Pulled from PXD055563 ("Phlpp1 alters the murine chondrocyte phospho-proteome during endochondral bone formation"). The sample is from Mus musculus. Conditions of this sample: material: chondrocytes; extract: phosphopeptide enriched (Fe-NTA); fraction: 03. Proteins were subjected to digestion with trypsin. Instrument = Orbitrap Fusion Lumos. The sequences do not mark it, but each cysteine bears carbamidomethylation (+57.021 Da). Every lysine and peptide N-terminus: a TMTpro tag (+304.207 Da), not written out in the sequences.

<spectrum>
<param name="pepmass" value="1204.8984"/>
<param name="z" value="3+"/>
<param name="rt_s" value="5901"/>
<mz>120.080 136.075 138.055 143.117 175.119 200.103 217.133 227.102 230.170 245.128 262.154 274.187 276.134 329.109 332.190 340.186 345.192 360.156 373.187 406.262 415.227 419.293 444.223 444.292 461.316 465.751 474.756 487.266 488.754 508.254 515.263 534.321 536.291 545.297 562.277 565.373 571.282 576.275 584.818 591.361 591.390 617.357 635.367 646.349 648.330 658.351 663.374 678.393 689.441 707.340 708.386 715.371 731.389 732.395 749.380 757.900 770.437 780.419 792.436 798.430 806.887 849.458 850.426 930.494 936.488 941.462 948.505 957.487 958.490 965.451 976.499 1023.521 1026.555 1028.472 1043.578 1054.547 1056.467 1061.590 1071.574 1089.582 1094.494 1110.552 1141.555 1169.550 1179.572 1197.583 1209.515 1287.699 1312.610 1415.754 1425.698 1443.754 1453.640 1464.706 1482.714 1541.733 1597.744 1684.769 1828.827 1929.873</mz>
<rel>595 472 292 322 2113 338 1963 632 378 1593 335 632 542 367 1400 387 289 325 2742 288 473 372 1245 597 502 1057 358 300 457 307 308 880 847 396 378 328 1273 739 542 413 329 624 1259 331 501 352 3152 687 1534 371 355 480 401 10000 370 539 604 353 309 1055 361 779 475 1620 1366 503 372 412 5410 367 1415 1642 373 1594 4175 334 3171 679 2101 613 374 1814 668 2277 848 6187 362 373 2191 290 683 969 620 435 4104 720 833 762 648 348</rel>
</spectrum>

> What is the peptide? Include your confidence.
RSDS[+79.9663]PEIPFQAATGSSDGLDSSSSGNSFVGLR
Estimated confidence: 0.99

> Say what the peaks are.
immonium F 120.080; y1 175.119; int(QA) 200.103; int(PF-CO) 217.133; int(PE) 227.102; int(PF) 245.128; int(FQ) 276.134; b3^2 332.190; int(PEI) 340.186; int(PFQ) 373.187; b5-H3PO4^2 415.227; int(PFQA) 444.223; y4 444.292; b1 461.316; int(PFQAA) 515.263; b7-H3PO4^2 536.291; b7-H2O^2 576.275; b8-H3PO4^2 584.818; y5 591.361; b3-NH3 646.349; b9-H3PO4^2 658.351; b3 663.374; y6 678.393; b9^2 707.340; b4-H3PO4 732.395; b11-H3PO4^2 757.900; y7 792.436; b11^2 806.887; y8 849.458; y9 936.488; b6-H3PO4 958.490; y10 1023.521; a6 1028.472; b6 1056.467; b7-H3PO4 1071.574; b18^2 1094.494; y11 1110.552; a7 1141.555; b7 1169.550; y12-H2O 1179.572; y12 1197.583; y13 1312.610; y14 1425.698; b10-H3PO4 1443.754; y15-H2O 1464.706; y15 1482.714; b10 1541.733; y16 1597.744; y17 1684.769; y19 1828.827; y20 1929.873

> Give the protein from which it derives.
TP53-binding protein 1 (Tp53bp1, P70399), residues 1456 to 1487 (other genes whose proteins hold it: 1).

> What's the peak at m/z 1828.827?
That peak, m/z 1828.827, is y19: the last 19 residues (GSSDGLDSSSSGNSFVGLR), charge 1+.

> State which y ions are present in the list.
y1, y4, y5, y6, y7, y8, y9, y10, y11, y12, y13, y14, y15, y16, y17, y19 and y20.

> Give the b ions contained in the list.
b1, b3, b6, b7, b9, b10, b11 and b18.